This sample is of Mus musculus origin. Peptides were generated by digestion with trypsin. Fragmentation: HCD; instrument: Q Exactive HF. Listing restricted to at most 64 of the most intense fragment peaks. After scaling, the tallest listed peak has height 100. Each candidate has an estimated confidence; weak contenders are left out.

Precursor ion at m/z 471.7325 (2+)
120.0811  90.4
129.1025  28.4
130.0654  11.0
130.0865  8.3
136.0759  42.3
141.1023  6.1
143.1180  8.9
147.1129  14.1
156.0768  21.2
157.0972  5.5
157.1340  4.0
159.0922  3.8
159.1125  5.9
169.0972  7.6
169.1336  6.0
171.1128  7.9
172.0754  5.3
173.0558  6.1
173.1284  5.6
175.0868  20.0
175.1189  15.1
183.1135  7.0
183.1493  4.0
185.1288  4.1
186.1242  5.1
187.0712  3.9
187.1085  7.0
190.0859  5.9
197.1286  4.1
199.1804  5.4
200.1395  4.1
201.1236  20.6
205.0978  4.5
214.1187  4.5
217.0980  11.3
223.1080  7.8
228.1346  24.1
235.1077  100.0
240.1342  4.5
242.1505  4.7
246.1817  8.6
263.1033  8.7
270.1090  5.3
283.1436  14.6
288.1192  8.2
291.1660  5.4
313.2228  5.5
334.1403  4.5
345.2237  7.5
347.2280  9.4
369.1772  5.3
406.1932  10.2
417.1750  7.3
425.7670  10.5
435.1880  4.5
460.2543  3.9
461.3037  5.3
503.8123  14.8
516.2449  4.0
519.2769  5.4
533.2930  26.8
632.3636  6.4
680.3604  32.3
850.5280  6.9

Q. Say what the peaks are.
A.
imm(F)	120.0811
y1-H2O+	129.1025
y1-NH3+	130.0865
y1+	147.1129
a2+	235.1077
y2+	246.1817
b2+	263.1033
internal GET-H2O	270.1090
internal GET	288.1192
internal FGE	334.1403
y3+	347.2280
internal FGET	435.1880
y5+	533.2930
y6+	680.3604

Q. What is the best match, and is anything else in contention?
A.
1. DFFGETVK	98%